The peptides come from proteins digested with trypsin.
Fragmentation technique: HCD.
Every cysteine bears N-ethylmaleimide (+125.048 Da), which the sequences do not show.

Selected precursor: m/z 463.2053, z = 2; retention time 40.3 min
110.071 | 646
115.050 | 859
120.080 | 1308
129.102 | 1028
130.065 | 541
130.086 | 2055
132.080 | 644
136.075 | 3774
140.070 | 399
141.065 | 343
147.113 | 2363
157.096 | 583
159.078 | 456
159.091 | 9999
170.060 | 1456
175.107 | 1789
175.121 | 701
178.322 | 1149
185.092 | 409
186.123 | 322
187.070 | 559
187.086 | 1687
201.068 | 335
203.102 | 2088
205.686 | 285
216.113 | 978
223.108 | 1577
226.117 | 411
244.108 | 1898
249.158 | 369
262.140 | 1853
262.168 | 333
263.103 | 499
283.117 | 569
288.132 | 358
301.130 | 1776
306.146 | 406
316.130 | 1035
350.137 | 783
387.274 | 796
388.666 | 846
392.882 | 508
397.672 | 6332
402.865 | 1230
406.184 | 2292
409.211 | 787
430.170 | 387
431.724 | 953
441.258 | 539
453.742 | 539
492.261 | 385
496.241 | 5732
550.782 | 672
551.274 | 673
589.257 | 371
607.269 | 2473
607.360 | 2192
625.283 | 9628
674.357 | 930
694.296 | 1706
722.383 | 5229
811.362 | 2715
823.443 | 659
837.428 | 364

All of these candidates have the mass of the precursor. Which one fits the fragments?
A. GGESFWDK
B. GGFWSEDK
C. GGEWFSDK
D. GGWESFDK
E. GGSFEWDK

Option: D; peptide: GGWESFDK.

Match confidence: confident
What each peak is: 115.050 [b2] | 120.080 [immonium F] | 129.102 [y1-H2O] | 130.086 [y1-NH3] | 147.113 [y1] | 159.091 [immonium W] | 216.113 [int(GW-CO)] | 244.108 [int(GW)] | 262.140 [y2] | 263.103 [int(FD)] | 283.117 [b3-H2O] | 288.132 [int(WE-CO)] | 301.130 [b3] | 316.130 [int(WE)] | 350.137 [int(SFD)] | 397.672 [y6-NH3++] | 406.184 [y6++] | 409.211 [y3] | 430.170 [b4] | 496.241 [y4] | 607.269 [y5-H2O] | 625.283 [y5] | 811.362 [y6]